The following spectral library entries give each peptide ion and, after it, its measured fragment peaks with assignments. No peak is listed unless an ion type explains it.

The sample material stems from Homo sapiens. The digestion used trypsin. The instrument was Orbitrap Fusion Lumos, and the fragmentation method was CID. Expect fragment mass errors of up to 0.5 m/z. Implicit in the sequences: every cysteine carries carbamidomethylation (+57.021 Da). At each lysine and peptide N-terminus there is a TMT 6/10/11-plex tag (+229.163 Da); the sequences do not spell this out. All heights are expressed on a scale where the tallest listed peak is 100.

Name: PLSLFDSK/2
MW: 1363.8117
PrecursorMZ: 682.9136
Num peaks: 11
376.25 25 y1
412.29 9 a2
440.28 18 b2
463.25 100 y2
527.32 21 b3
578.32 12 y3
640.43 17 b4
725.44 19 y4
838.53 10 y5
902.51 54 b6
925.49 12 y6
Est. probability: 99%

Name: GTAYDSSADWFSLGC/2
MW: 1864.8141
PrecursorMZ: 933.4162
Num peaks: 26
349.10 7 y3
436.15 32 y4
459.25 6 b3
583.30 29 y5
622.33 15 b4
737.36 9 b5
769.33 12 y6
824.43 13 b6
884.38 17 y7
911.42 8 b7
964.40 5 b8-H2O
982.46 24 b8
1042.39 8 y9
1097.48 34 b9
1129.34 5 y10
1244.50 9 y11
1283.51 60 b10
1284.37 8 b10 isotope
1407.51 5 y12
1430.61 100 b11
1431.68 6 b11 isotope
1499.57 17 b12-H2O
1517.60 26 b12
1630.66 64 b13
1631.68 6 b13 isotope
1687.72 16 b14
Est. probability: 99%